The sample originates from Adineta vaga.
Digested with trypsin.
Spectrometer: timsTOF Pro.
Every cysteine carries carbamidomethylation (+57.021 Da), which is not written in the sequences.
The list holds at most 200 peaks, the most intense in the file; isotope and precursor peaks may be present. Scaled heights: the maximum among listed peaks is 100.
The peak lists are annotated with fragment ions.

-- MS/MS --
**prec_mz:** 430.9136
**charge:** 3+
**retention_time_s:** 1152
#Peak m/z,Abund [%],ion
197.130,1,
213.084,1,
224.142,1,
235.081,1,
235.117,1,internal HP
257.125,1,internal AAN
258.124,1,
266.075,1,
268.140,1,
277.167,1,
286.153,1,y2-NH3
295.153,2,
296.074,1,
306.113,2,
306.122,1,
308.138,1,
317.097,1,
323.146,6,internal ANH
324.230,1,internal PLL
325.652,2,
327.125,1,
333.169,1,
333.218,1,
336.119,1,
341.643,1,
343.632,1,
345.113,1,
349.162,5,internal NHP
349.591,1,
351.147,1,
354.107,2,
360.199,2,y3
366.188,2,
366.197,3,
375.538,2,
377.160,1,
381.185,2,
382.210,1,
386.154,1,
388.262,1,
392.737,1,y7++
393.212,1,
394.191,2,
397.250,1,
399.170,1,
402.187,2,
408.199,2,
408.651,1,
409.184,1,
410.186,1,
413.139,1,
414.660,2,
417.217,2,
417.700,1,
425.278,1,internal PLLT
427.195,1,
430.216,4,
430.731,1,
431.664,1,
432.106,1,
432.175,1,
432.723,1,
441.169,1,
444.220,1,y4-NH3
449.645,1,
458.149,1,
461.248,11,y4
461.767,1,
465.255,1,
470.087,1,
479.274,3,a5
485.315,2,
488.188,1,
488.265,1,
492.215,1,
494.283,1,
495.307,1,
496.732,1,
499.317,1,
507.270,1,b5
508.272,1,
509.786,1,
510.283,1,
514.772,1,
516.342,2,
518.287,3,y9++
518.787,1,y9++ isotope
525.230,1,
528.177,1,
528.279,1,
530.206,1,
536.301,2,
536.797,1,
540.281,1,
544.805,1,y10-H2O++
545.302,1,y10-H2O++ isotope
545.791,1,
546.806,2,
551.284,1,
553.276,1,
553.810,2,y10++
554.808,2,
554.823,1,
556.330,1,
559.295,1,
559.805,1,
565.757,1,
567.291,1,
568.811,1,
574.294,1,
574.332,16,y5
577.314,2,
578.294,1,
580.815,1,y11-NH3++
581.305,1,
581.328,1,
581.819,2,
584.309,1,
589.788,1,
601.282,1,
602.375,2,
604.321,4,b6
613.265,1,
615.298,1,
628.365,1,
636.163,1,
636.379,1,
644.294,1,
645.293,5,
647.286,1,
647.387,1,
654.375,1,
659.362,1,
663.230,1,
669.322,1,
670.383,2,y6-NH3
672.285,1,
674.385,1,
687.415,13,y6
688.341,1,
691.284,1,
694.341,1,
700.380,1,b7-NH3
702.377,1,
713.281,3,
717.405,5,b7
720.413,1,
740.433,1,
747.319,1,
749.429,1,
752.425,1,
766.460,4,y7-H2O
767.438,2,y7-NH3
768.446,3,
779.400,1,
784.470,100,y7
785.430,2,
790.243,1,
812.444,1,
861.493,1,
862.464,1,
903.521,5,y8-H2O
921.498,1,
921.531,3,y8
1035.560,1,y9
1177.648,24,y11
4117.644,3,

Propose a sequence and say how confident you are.
LAANHPLLTGQR (confidence 99%)